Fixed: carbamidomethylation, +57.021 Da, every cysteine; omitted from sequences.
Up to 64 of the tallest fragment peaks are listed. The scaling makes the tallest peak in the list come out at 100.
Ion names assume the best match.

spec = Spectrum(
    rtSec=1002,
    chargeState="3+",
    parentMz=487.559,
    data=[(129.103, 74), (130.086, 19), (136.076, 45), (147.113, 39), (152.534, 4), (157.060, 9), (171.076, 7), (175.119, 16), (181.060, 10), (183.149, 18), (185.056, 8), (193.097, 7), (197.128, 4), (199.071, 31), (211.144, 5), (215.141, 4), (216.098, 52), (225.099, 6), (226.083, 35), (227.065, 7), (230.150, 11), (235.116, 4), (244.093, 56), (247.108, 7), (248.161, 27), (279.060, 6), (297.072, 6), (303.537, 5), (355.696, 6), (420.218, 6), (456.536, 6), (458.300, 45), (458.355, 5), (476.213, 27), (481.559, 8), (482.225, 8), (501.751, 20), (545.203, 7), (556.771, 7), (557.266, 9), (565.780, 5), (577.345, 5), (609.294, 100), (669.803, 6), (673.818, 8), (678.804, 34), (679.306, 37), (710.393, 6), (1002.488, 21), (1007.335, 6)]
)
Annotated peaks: 147.113 y1 +K, 248.161 y2 +T, 458.300 y4 +PI, 710.393 y6 +DH, 355.696 y6²⁺, 420.218 y7²⁺ +E, 1002.488 y8 +Y, 501.751 y8²⁺, 565.780 y9²⁺ +Q, 609.294 y10²⁺ +S, 673.818 y11²⁺ +E, 244.093 b2 +NE, 129.103 y1-H2O, 130.086 y1-NH3, 230.150 y2-H2O, 577.345 y5-H2O, 556.771 y9-H2O²⁺, 557.266 y9-NH3²⁺, 226.083 b2-H2O, 227.065 b2-NH3, 216.098 a2, 481.559 precursor-H2O³⁺, 183.149 int(PI-CO), 197.128 int(IT-H2O), 211.144 int(PI), 215.141 int(IT), 545.203 int(YEDH), 136.076 imm. Y
Candidate peptides:
- NESQYEDHPITK (confident)
Formula: C62H93N17O24
Monoisotopic mass: 1459.6579 Da
Matched intensity: 72%
Bonds covered: 9 of 11
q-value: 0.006
Source protein: Stromal cell-derived factor 2-like protein (DDB_G0284847, Q54P23)
Species: Dictyostelium discoideum
Neutral mass: 1459.655 Da
Termini: one end was not made by the enzyme
Order not fixed by the main ion series: D7-H8, P9-I10

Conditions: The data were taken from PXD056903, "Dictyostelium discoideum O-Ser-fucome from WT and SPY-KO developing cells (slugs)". Sample from Dictyostelium discoideum. The proteins had been digested by trypsin. Which instrument and fragmentation? Q Exactive Plus and HCD.